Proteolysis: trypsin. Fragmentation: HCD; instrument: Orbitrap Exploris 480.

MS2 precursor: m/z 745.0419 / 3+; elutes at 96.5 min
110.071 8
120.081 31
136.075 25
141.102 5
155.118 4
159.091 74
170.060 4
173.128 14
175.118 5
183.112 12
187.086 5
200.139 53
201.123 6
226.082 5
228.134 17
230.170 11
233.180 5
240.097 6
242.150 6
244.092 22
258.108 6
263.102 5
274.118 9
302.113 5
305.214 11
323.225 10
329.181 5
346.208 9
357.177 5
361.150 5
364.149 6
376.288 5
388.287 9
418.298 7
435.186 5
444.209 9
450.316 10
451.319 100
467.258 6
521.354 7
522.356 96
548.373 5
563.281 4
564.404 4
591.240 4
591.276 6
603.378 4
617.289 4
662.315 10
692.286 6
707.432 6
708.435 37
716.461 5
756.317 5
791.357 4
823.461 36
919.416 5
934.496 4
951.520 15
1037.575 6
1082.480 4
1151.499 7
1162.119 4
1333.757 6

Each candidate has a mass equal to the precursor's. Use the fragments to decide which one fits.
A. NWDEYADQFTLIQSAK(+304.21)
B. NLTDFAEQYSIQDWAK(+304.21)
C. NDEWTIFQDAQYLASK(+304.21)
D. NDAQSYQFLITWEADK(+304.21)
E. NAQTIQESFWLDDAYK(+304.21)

Candidate B.

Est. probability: 99%
Peak annotations:
| m/z | ion |
|---|---|
| 451.319 | y1+ |
| 522.356 | y2+ |
| 159.091 | immonium W |
| 200.139 | a2+ |
| 708.435 | y3+ |
| 823.461 | y4+ |
| 120.081 | immonium F |
| 136.075 | immonium Y |
| 244.092 | int(QD) |
| 228.134 | b2+ |
| 951.520 | y5+ |
| 173.128 | int(SI-CO) |
| 183.112 | int(SI-H2O) |
| 305.214 | intact tag |
| 662.315 | b6+ |
| 274.118 | int(DW-CO) |
| 346.208 | y3-NH3++ |
| 444.209 | b4+ |
| 1151.499 | b10-H2O+ |
| 201.123 | int(SI) |
| 591.276 | b5+ |
| 364.149 | int(TDF) |
| 258.108 | int(EQ) |
| 240.097 | int(EQ-H2O) |
| 467.258 | y5-H2O++ |
| 242.150 | int(IQ) |
| 329.181 | b3+ |
| 435.186 | int(TDFA) |
| 919.416 | b8+ |
| 263.102 | int(DF) |
| 302.113 | int(DW) |
| 357.177 | int(IQD) |
| 563.281 | a5+ |
| 1082.480 | b9+ |
| 934.496 | y5-NH3+ |
| 791.357 | b7+ |